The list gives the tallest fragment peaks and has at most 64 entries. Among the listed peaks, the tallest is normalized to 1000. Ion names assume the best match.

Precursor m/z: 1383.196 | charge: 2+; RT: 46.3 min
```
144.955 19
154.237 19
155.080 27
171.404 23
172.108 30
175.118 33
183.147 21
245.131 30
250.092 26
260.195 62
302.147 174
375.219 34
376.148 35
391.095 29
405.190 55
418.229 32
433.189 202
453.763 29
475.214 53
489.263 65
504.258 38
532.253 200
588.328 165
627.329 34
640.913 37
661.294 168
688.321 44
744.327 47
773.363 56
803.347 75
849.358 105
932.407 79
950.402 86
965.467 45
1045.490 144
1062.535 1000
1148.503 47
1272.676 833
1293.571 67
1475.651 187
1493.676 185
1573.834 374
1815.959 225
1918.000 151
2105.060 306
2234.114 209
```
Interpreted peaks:
260.195: y2
375.219: y3
489.263: y4
588.328: y5
1062.535: y9
1272.676: y11
1573.834: y14
1815.959: y16
2105.060: y19
2234.114: y20
155.080: b2
302.147: b3
433.189: b4
532.253: b5
661.294: b6
849.358: b8
950.402: b9
1293.571: b12
1493.676: b14
1045.490: b10-H2O
405.190: a4
504.258: a5
376.148: int. PYD
475.214: int. MTLE
688.321: int. PYDVVN
Candidate peptides:
- PGFMVEGMTLETVTPIPYDVVNDLK (99%)
Mods: none
Molecular formula: C125H197N27O39S2
Bond coverage: 15 of 24
Order not shown by the fragments: P1-G2, G7-M8, L10-E11, V13-T14, P15-I16, P17-V20, L24-K25

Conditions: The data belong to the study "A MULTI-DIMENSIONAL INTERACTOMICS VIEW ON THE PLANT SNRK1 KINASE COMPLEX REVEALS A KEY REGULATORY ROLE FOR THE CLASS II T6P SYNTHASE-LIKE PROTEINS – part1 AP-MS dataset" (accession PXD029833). Organism of origin: Arabidopsis thaliana. The digestion used trypsin.